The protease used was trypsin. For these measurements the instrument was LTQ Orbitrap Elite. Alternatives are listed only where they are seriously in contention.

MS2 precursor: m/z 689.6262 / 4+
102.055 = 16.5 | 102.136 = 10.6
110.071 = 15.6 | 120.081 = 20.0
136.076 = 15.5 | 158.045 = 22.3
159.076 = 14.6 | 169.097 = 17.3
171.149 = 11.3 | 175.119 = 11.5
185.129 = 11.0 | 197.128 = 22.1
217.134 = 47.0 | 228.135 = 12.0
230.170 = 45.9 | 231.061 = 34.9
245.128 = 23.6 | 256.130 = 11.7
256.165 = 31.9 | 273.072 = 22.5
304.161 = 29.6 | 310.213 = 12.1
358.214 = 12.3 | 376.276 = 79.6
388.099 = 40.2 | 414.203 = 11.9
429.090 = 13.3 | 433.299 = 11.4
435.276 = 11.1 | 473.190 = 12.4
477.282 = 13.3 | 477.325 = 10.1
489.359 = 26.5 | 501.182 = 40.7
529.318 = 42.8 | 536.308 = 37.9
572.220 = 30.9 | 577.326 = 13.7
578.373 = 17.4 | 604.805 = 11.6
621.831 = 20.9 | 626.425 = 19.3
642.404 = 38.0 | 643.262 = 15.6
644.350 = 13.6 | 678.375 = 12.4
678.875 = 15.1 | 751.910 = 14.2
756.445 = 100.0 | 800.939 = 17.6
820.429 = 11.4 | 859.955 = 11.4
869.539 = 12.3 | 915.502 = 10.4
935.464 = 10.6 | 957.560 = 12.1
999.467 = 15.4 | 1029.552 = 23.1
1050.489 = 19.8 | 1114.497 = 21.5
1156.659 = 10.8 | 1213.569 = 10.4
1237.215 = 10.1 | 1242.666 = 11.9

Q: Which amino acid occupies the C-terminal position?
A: Lysine, symbol K.

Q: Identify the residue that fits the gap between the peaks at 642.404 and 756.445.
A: The separation is 114.041, consistent with asparagine (N) at residue mass 114.043.

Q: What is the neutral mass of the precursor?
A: 2754.476 Da, which is the difference m/z − 1.00728 multiplied by 4.

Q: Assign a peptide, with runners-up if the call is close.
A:
- [TMT6plex]-LGEINITGEPFLNVNC[Carbamidomethyl]EHIK[TMT6plex]	confident

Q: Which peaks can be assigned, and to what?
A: 102.055 (imm. E), 110.071 (imm. H), 120.081 (imm. F), 230.170 (intact tag), 358.214 (int PFL), 376.276 (y1), 414.203 (int GEIN), 489.359 (y2), 529.318 (b3), 621.831 (y8^2), 626.425 (y3), 642.404 (b4), 678.375 (y9^2), 678.875 (y9^2 isotope), 751.910 (y10^2), 756.445 (b5), 869.539 (b6), 915.502 (y5), 935.464 (y14-17^2), 1029.552 (y6), 1156.659 (b9), 1242.666 (y8)

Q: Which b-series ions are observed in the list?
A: b3, b4, b5, b6 and b9.